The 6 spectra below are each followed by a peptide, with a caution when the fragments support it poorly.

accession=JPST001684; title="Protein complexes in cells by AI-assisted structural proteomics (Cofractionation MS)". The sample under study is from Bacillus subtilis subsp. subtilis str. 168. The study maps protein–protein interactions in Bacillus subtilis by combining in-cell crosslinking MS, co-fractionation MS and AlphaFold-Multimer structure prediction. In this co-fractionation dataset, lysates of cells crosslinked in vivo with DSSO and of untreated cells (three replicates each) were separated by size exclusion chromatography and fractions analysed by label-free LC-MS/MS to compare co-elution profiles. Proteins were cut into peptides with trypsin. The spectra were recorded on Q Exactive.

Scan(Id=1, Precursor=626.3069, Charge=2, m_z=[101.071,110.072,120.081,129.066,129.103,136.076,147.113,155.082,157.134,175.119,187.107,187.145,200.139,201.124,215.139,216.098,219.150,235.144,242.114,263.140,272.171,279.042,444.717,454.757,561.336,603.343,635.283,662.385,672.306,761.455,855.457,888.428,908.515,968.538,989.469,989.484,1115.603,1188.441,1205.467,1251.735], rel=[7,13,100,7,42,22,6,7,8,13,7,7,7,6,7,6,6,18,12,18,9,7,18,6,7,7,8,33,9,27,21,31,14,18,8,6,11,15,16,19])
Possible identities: no confident match

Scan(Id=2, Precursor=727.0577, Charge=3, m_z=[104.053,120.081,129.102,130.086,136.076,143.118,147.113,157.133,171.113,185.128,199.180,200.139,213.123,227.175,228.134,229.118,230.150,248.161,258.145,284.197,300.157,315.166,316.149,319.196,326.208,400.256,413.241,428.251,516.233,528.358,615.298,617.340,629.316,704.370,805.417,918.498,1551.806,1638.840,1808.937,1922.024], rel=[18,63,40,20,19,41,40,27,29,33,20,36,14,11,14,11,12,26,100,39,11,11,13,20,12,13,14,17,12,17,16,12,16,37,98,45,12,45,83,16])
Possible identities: none found

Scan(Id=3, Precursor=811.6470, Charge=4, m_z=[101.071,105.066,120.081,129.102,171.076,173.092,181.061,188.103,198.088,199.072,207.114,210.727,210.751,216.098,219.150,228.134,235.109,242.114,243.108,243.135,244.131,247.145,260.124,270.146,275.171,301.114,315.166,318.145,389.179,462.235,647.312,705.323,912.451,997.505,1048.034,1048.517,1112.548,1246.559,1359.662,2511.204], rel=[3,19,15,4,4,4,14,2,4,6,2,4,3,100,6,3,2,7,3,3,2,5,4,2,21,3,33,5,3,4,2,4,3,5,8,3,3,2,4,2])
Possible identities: {"SQVFSTAADNQTAVDIHVLQGE(me)RPMSADNK": 0.15, "SQVFSTAADNQTAVDIHVLQGER(me)PMSADNK": 0.10, "SQVFSTAADNQTAVDIHVLQGERPMSAD(me)NK": 0.05}
The doubt is over which residue is modified.
Peak annotations, assuming the first: immonium Q (101.071), immonium F (120.081), y_1-H2O (129.102), internal TA (173.092), a_2 (188.103), b_2-H2O (198.088), b_2-NH3 (199.072), internal FS-CO (207.114), b_2 (216.098), internal VF-CO (219.150), internal QV (228.134), internal FS (235.109), internal STA-H2O (242.114), internal NQ (243.108), y_2-NH3 (244.131), internal VF (247.145), internal STA (260.124), internal ADN (301.114), b_3 (315.166), b_4 (462.235), y_16++ (912.451), y_18++ (997.505), y_19++ (1048.034), y_12 (1359.662)

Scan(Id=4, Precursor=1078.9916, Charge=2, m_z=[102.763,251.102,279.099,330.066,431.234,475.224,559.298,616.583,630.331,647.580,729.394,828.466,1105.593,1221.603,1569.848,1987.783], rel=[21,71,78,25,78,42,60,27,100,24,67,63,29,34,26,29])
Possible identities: {"DYLTADEEDNYVVAQANAR": 0.90}
Peak annotations: a_2 (251.102), b_2 (279.099), y_4 (431.234), b_4-H2O (475.224), y_5 (559.298), y_6 (630.331), y_7 (729.394), y_8 (828.466), y_10 (1105.593)

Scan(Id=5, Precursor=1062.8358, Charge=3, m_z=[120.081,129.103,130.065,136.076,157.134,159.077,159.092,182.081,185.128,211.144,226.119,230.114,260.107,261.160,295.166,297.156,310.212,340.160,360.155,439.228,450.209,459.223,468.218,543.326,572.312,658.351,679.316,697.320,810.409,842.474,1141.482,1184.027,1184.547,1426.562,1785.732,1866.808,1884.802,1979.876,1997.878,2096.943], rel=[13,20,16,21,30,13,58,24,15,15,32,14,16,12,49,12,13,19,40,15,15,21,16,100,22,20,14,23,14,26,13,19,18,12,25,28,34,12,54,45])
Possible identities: {"MGSGTDASEFADKEPFDVLVVGGGPAGASAAIY": 0.90}
Peak annotations: immonium F (120.081), immonium Y (136.076), y_1 (182.081), internal GPA (226.119), internal ASA (230.114), y_2 (295.166), internal PAGA (297.156), internal PFD (360.155), internal PFDV (459.223), internal PFDVL (572.312), b_24++ (1184.027), b_14 (1426.562), b_17 (1785.732), b_18-H2O (1866.808), b_18 (1884.802), b_19-H2O (1979.876), b_19 (1997.878), b_20 (2096.943)

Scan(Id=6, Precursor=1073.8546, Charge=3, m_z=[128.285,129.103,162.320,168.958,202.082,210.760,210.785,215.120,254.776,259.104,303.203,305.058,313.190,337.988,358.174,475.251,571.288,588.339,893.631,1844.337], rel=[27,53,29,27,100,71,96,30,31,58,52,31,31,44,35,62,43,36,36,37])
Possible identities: {"NSGVNVVVEGIGDHGC[+71.0371]EYMTGGSVVVLGDVGK via the M+1 peak": 0.60}
Peak annotations: y_1-H2O (129.103), b_2 (202.082), b_3 (259.104), y_3 (303.203), b_4 (358.174), y_5 (475.251), b_6 (571.288), y_6 (588.339)